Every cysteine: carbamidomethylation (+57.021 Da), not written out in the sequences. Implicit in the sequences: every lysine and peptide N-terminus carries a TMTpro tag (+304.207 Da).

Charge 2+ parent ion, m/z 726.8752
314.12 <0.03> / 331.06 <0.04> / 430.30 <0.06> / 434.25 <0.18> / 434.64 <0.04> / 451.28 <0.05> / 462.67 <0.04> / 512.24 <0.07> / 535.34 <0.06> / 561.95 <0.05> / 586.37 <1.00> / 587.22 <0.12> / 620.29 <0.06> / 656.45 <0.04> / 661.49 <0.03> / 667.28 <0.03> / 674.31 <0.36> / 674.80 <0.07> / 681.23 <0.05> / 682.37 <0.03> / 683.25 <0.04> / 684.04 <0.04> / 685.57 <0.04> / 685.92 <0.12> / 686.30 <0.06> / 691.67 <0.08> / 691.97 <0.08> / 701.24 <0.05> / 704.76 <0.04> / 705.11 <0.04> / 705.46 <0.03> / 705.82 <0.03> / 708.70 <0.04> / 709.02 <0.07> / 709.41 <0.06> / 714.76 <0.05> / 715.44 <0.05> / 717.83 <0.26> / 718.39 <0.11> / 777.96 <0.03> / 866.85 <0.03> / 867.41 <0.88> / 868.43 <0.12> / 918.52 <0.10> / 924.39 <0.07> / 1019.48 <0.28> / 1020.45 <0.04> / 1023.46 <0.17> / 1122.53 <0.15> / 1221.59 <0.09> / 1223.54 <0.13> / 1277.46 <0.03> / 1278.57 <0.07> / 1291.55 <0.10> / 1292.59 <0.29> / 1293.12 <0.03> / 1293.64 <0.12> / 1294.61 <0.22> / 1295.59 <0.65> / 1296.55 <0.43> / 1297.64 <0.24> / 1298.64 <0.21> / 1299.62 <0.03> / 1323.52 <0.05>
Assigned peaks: 586.37 y6 | 867.41 b5 | 1019.48 y10 | 717.83 prec-H2O++ | 434.25 b1 | 1023.46 b7 | 1122.53 b8 | 587.22 y6 iso1 | 868.43 b5 iso1 | 918.52 y9 | 1221.59 b9 | 1278.57 b10 | 924.39 b6 | 535.34 b2 | 430.30 y4 | 1020.45 y10 iso1 | 331.06 y3 | 314.12 y3-NH3
Potential peptides:
1. ETGCDGVVVGR	99%
PTMs: only the fixed ones
Chemical formula: C53[13C]7H102N16[15N]2O21S
Calculated mass: 1451.7363 Da
Precursor error: -0.3 ppm
Share of listed intensity explained: 45%
Cleavages seen: 8 of 10
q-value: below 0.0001
Observed mass: 1451.736 Da
Stretches of unproven order: G3-D5

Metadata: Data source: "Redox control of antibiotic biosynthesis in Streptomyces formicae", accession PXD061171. Material from Streptomyces formicae was analysed. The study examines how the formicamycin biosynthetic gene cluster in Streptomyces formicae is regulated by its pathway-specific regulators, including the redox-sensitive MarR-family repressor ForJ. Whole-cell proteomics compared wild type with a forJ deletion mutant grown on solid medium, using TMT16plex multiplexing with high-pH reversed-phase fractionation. The proteins underwent trypsin digestion. Instrument used: Orbitrap Eclipse. Fragmentation used: CID. Fragments were measured at unit resolution, so match them within 0.5 m/z.